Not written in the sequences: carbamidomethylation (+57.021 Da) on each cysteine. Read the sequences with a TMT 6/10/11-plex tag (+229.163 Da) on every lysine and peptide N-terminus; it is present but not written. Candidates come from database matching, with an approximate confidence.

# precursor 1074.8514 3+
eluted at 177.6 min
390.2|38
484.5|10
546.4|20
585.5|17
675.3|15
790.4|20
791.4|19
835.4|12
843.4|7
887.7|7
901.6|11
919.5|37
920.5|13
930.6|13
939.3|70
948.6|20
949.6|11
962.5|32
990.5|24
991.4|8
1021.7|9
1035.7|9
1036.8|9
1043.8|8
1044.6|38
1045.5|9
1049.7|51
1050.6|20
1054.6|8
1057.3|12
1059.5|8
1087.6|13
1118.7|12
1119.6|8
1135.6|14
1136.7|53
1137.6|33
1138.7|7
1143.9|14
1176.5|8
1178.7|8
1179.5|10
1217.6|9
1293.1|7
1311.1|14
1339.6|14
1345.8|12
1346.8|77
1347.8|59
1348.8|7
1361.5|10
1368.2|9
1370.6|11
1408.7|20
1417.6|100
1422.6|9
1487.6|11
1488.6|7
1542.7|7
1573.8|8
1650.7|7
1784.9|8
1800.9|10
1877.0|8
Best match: VLDN(+0.98)YLTSPLPEEVDETSAEDEGVSQR
Certainty: 90%
Modifications: deamidation on N4; Calculated mass: 3221.5302 Da; Matched intensity: 69%; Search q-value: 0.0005; From protein: Chloride intracellular channel protein 1 (CLIC1, O00299); Taxon: Homo sapiens; Stretches of unproven order: V1-Y5, P9-L10, P11-E12, E13-V14, D15-E16, T17-S18, G23-V24, S25-R27
What each peak is: [(390.2, "y3"), (546.4, "y5"), (675.3, "y6"), (790.4, "y7"), (835.4, "b5"), (919.5, "y8"), (920.5, "y8 iso1"), (930.6, "b6-H2O"), (939.3, "y17++"), (948.6, "b6"), (949.6, "b6 iso1"), (990.5, "y9"), (991.4, "y9 iso1"), (1043.8, "y19++"), (1049.7, "b7"), (1050.6, "b7 iso1"), (1059.5, "y10-H2O"), (1087.6, "y20++"), (1118.7, "b8-H2O"), (1119.6, "b8-H2O iso1"), (1136.7, "b8"), (1137.6, "b8 iso1"), (1143.9, "b19-H2O++"), (1178.7, "y11"), (1217.6, "b20++"), (1339.6, "b22++"), (1346.8, "b10"), (1347.8, "b10 iso1"), (1417.6, "b24++"), (1422.6, "y13"), (1650.7, "y15"), (1800.9, "b14")]

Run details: Organism of origin: Homo sapiens. Experimental condition: run type: fraction series; strain: Jurkat; material: cells; health: T-cell acute lymphoblastic leukemia cell line; time: 4 hours; tmt channels: vehicle (DMSO) x3, ALV1 1 µM, ALV2 1 µM; fraction: 24. For digestion, trypsin was used. The instrument in this experiment was Orbitrap Fusion Lumos; ions were fragmented by CID. Fragments were measured at unit resolution, so match them within 0.5 m/z.